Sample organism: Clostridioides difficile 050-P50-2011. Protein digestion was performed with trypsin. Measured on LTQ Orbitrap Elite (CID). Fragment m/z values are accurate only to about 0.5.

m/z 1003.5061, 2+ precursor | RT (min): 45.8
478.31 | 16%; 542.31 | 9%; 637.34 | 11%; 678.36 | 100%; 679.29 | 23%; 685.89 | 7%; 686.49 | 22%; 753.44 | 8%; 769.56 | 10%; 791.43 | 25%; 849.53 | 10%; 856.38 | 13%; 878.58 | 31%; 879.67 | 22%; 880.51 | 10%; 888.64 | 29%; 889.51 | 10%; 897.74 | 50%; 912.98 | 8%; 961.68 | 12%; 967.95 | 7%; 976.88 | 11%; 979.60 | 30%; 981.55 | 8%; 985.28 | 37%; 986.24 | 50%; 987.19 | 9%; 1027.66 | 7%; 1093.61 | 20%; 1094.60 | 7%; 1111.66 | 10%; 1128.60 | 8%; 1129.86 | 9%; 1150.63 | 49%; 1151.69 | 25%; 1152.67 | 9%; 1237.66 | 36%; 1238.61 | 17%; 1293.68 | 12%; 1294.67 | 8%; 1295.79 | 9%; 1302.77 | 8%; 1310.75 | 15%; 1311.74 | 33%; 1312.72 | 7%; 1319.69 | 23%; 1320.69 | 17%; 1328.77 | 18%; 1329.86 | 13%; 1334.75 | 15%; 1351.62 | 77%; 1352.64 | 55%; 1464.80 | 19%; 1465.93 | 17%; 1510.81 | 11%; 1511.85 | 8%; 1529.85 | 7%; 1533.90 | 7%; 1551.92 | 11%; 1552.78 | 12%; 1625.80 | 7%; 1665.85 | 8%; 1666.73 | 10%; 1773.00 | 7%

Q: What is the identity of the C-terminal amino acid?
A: Residue: lysine (K).

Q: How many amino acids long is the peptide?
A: 19 residues.

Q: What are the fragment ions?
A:
* 478.31 = y4
* 678.36 = y6
* 791.43 = y7
* 878.58 = y8
* 979.60 = y9
* 1093.61 = y10
* 1150.63 = y11
* 1237.66 = y12
* 1351.62 = y13
* 1464.80 = y14
* 1551.92 = y15
* 1665.85 = y16
* 897.74 = y17++
* 542.31 = b5
* 769.56 = b7
* 856.38 = b8
* 1027.66 = b10
* 1128.60 = b11
* 1328.77 = b13
* 1773.00 = b17
* 1334.75 = y13-NH3
* 1533.90 = y15-H2O
* 888.64 = y17-H2O++
* 637.34 = b6-H2O
* 1111.66 = b11-NH3
* 1310.75 = b13-H2O
* 1311.74 = b13-NH3
* 1510.81 = b15-H2O
* 1625.80 = b16-H2O
* 679.29 = y6 isotope
* 879.67 = y8 isotope
* 1094.60 = y10 isotope
* 1151.69 = y11 isotope
* 1238.61 = y12 isotope
* 1312.72 = b13-NH3 isotope
* 1329.86 = b13 isotope
* 1352.64 = y13 isotope
* 1465.93 = y14 isotope
* 1552.78 = y15 isotope

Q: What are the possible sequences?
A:
1) LVQNSINSGNTSISLDESK 99%

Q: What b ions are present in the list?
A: b5, b7, b8, b10, b11, b13 and b17.

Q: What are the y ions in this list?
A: y4, y6, y7, y8, y9, y10, y11, y12, y13, y14, y15, y16 and y17.

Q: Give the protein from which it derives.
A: Peptidoglycan-binding exported protein (SAMEA1402366_02389, A0AB74R4Y5), residues 187 to 205; it is shared, with other genes numbering 4.